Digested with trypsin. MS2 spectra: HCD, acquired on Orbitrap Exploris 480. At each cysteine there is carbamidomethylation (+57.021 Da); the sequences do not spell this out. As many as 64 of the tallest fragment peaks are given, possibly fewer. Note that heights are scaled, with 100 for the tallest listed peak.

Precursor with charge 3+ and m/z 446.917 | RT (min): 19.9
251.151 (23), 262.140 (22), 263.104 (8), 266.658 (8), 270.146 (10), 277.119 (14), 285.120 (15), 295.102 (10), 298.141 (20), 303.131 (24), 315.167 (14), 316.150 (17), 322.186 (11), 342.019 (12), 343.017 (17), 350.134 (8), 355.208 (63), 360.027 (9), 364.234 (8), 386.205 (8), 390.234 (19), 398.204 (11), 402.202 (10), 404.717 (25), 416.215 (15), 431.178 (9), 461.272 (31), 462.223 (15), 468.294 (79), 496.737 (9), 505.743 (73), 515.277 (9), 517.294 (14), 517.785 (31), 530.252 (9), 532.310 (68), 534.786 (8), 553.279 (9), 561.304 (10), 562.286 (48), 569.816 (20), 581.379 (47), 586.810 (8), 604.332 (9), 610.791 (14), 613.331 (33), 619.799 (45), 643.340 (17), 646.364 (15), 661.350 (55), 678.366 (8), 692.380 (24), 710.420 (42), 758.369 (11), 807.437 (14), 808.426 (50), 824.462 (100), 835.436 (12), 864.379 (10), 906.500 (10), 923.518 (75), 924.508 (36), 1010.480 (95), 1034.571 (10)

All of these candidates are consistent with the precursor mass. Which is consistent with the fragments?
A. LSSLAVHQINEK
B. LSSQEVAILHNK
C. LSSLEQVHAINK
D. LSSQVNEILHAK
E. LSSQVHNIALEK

D, LSSQVNEILHAK.

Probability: 99%
Fragment matches: {"b3-H2O+": 270.15, "int SSQ-H2O": 285.12, "int SSQ": 303.13, "int SQV": 315.17, "int LHA": 322.19, "y3+": 355.21, "int ILH": 364.23, "b4-H2O+": 398.20, "b4+": 416.22, "y4+": 468.29, "b5+": 515.28, "y9-H2O++": 517.29, "y9-NH3++": 517.79, "b10++": 561.30, "y10++": 569.82, "y5+": 581.38, "y11-H2O++": 604.33, "y11++": 613.33, "y6+": 710.42, "b7+": 758.37, "y7-NH3+": 807.44, "y7+": 824.46, "y8-NH3+": 906.50, "y9-NH3+": 1034.57}
Another precursor seems to contribute: VDLSDFEAAKDK (3+, m/z 446.56): y2+ 262.14, y3+ 390.23, y4+ 461.27, y5+ 532.31, y6+ 661.35, y7+ 808.43, y9+ 1010.48